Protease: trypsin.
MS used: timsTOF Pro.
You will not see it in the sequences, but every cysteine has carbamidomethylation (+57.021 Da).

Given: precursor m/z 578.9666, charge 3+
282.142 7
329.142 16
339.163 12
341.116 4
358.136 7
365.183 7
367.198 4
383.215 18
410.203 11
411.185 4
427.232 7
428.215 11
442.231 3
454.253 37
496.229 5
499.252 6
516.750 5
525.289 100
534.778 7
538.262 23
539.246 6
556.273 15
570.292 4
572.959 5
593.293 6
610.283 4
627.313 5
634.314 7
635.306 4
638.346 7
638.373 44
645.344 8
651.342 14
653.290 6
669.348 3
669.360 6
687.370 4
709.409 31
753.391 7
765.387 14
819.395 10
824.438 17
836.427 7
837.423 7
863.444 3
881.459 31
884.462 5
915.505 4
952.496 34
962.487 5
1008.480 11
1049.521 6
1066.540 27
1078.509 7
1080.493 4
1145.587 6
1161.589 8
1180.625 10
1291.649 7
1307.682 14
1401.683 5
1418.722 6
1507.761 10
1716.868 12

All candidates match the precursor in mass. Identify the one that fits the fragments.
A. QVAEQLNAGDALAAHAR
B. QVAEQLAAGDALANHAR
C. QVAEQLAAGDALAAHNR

Chosen: A (QVAEQLNAGDALAAHAR). Match counts for b and y ions: 14 for A, 7 for B and 6 for C.

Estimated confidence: confident, 99%
Ion assignments: b3-NH3 = 282.14; int(NAGD) = 358.14; y3 = 383.22; b4-H2O = 410.20; b4-NH3 = 411.19; int(QLNA) = 427.23; b4 = 428.22; int(AEQL) = 442.23; y4 = 454.25; y5 = 525.29; b5-H2O = 538.26; b5-NH3 = 539.25; b5 = 556.27; precursor-H2O+++ = 572.96; y6 = 638.37; y13-H2O++ = 645.34; b6-H2O = 651.34; b6 = 669.36; y7 = 709.41; b7-H2O = 765.39; y8 = 824.44; b8-H2O = 836.43; y9-H2O = 863.44; y9 = 881.46; y10 = 952.50; b10-H2O = 1008.48; y11-NH3 = 1049.52; y11 = 1066.54; b11-NH3 = 1080.49; y13 = 1307.68; y14-H2O = 1418.72; y15 = 1507.76